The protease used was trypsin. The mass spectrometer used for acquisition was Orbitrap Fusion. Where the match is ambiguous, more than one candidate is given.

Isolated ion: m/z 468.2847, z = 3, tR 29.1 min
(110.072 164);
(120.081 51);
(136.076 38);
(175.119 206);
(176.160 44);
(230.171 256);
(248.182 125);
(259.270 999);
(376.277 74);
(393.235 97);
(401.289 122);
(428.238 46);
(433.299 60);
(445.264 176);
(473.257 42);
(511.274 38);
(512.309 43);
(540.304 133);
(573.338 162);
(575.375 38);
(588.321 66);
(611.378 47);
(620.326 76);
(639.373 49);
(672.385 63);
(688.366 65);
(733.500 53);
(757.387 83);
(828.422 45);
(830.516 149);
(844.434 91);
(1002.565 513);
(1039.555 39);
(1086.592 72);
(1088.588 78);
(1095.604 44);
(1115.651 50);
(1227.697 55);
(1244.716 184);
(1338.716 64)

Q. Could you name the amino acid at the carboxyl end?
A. R, arginine.

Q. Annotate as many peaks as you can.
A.
y1 175.12
y3 401.29
y5 573.34
y6 688.37
b4 830.52
b6 1002.57
b7 1115.65
intact tag 230.17

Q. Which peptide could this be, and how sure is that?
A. (+229.16)-GAK(+229.16)DGDIIR - 99%

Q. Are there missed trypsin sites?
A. 1 skipped, after K3.

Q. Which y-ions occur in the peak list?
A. y1, y3, y5 and y6.

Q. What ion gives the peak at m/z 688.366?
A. Assignment for m/z 688.366: y6, i.e. the last 6 residues (DGDIIR), charge 1+.

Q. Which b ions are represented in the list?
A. b4, b6 and b7.